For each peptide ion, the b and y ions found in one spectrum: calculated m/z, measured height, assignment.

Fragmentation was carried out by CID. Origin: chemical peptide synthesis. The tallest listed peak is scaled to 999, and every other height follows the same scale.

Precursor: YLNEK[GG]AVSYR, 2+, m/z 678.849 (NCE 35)
1193.6273=10 [y9],
1182.5790=80 [b9],
1080.5432=450 [y8],
1019.5156=140 [b8],
966.5003=190 [y7],
932.4836=589 [b7],
837.4577=330 [y6],
833.4152=200 [b6],
762.3781=240 [b5],
597.3173=150 [y9(2+)],
595.3198=609 [y5],
591.7931=50 [b9(2+)],
540.7753=699 [y8(2+)],
524.2827=410 [y4],
520.2402=100 [b4],
510.2614=40 [b8(2+)],
483.7538=80 [y7(2+)],
425.2143=999 [y3],
419.2325=40 [y6(2+)],
417.2112=20 [b6(2+)],
391.1976=80 [b3],
338.1823=210 [y2],
298.1635=10 [y5(2+)],
277.1547=160 [b2]

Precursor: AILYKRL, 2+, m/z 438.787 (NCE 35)
745.4719=10 [b6],
692.4454=559 [y5],
579.3613=460 [y4],
461.2758=10 [b4],
416.2980=220 [y3],
403.2683=130 [y6(2+)],
373.2396=190 [b6(2+)],
346.7263=999 [y5(2+)],
298.2125=100 [b3],
290.1843=50 [y4(2+)],
288.2030=60 [y2],
185.1284=200 [b2]

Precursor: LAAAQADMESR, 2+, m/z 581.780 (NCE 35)
1049.4680=40 [y10],
988.4404=40 [b10],
978.4309=539 [y9],
907.3938=430 [y8],
901.4084=120 [b9],
836.3567=819 [y7],
772.3658=80 [b8],
708.2981=999 [y6],
641.3253=100 [b7],
637.2610=609 [y5],
526.2984=220 [b6],
525.2377=110 [y10(2+)],
522.2341=200 [y4],
489.7191=549 [y9(2+)],
455.2613=290 [b5],
454.2005=60 [y8(2+)],
418.6820=150 [y7(2+)],
391.1936=130 [y3],
327.2027=210 [b4],
262.1510=160 [y2],
256.1656=210 [b3],
185.1284=180 [b2],
175.1190=10 [y1]

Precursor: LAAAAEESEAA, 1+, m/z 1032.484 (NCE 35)
943.4367=999 [b10],
872.3996=539 [b9],
848.3632=20 [y9],
777.3261=20 [y8],
743.3570=90 [b8],
706.2890=10 [y7],
656.3250=110 [b7],
635.2519=20 [y6],
527.2824=40 [b6]

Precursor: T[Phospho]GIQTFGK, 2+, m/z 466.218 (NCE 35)
785.3229=30 [b7],
750.4145=70 [y7],
728.3015=70 [b6],
693.3930=30 [y6],
581.2331=390 [b5],
580.3090=999 [y5],
480.1854=90 [b4],
452.2504=360 [y4],
375.7109=190 [y7(2+)],
352.1268=799 [b3],
351.2027=160 [y3],
347.2001=30 [y6(2+)],
226.6288=70 [y4(2+)],
204.1343=190 [y2],
147.1128=30 [y1]

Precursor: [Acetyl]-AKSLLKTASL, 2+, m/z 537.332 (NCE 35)
960.6088=20 [y9],
942.5618=40 [b9],
855.5298=210 [b8],
832.5139=719 [y8],
784.4927=80 [b7],
745.4818=350 [y7],
683.4450=370 [b6],
632.3978=999 [y6],
555.3501=170 [b5],
519.3137=759 [y5],
480.8080=609 [y9(2+)],
471.7846=310 [b9(2+)],
442.2660=440 [b4],
428.2686=30 [b8(2+)],
416.7606=30 [y8(2+)],
392.7500=30 [b7(2+)],
391.2187=100 [y4],
373.2445=90 [y7(2+)],
342.2262=20 [b6(2+)],
329.1819=230 [b3],
290.1711=20 [y3],
260.1605=30 [y5(2+)],
242.1499=160 [b2],
219.1339=180 [y2]

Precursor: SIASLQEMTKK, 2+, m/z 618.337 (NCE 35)
1089.5609=110 [b10],
1035.5503=480 [y9],
964.5132=260 [y8],
961.4659=30 [b9],
877.4811=170 [y7],
860.4182=40 [b8],
764.3971=220 [y6],
729.3777=50 [b7],
636.3385=100 [y5],
600.3351=889 [b6],
574.8208=130 [y10(2+)],
545.2841=60 [b10(2+)],
518.2788=999 [y9(2+)],
507.2959=110 [y4],
482.7602=150 [y8(2+)],
472.2766=110 [b5],
439.2442=20 [y7(2+)],
382.7022=10 [y6(2+)],
376.2554=80 [y3],
359.1925=60 [b4],
318.6729=50 [y5(2+)],
275.2078=20 [y2],
272.1605=40 [b3],
201.1234=80 [b2]